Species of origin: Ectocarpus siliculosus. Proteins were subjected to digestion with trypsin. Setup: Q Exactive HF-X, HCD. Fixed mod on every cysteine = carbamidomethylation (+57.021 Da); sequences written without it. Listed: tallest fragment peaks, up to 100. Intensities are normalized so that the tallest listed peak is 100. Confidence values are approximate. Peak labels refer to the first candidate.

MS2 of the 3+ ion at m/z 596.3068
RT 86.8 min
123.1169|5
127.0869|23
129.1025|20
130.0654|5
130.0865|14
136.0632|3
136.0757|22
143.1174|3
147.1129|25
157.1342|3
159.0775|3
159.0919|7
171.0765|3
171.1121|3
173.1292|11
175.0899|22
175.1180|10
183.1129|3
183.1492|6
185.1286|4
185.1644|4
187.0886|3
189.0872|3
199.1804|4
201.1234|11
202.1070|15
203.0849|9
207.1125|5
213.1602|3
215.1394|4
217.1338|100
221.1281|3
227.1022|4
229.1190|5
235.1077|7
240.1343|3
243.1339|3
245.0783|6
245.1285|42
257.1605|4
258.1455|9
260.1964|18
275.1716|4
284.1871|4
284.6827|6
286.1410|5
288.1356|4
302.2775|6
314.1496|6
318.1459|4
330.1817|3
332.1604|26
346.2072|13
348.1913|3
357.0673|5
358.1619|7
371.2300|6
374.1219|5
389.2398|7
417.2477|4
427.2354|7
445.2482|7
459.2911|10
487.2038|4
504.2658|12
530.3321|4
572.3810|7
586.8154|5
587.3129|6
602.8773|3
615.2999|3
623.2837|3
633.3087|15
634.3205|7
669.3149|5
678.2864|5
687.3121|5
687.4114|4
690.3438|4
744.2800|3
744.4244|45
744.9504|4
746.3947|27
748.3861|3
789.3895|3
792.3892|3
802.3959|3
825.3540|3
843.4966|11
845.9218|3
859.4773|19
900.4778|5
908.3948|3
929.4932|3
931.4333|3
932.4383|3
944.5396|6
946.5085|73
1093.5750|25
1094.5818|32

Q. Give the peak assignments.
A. 129.1025 y1-H2O, 130.0865 y1-NH3, 147.1129 y1, 175.0899 a2, 203.0849 b2, 257.1605 y2-H2O, 258.1455 y2-NH3, 275.1716 y2, 346.2072 y3, 459.2911 y4, 572.3810 y5, 678.2864 b7-H2O, 687.4114 y6, 744.4244 y7, 825.3540 b8-H2O, 843.4966 y8, 944.5396 y9

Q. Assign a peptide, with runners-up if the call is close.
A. AMTSFTGFTVGDILAQK - 0.99

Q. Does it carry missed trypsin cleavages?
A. No.

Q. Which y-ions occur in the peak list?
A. y1, y2, y3, y4, y5, y6, y7, y8 and y9.

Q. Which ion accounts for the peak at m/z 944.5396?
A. Assignment for m/z 944.5396: y9, i.e. the last 9 residues (TVGDILAQK), charge 1+.